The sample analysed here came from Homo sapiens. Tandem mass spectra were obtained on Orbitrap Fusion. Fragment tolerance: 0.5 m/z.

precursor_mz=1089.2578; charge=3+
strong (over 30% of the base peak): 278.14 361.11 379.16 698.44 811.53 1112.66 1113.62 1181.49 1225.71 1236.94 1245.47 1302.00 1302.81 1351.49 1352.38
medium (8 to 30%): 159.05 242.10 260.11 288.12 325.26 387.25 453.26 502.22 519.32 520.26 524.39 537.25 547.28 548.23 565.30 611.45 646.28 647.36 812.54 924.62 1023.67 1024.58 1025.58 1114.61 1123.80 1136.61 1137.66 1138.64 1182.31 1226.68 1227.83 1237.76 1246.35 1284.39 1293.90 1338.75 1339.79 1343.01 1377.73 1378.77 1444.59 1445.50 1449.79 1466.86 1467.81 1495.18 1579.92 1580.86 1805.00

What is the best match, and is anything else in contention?
YNTWVLQDTVLESHLQLLSTILSSAQGLK(+8.01) (99%)

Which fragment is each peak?
* 159.05 = Imm-W
* 260.11 = b2-H2O
* 278.14 = b2
* 325.26 = y3
* 361.11 = b3-H2O
* 379.16 = b3
* 453.26 = y4
* 524.39 = y5
* 537.25 = a4
* 547.28 = b4-H2O
* 565.30 = b4
* 611.45 = y6
* 646.28 = b5-H2O
* 698.44 = y7
* 811.53 = y8
* 812.54 = y8 isotope
* 924.62 = y9
* 1023.67 = y19²⁺
* 1025.58 = y10
* 1112.66 = y11
* 1113.62 = y11 isotope
* 1123.80 = y21²⁺
* 1181.49 = y22²⁺
* 1225.71 = y12
* 1226.68 = y12 isotope
* 1245.47 = y23²⁺
* 1302.00 = y24²⁺
* 1338.75 = y13
* 1339.79 = y13 isotope
* 1351.49 = y25²⁺
* 1444.59 = y26²⁺
* 1466.86 = y14
* 1467.81 = y14 isotope
* 1495.18 = y27²⁺
* 1579.92 = y15
* 1580.86 = y15 isotope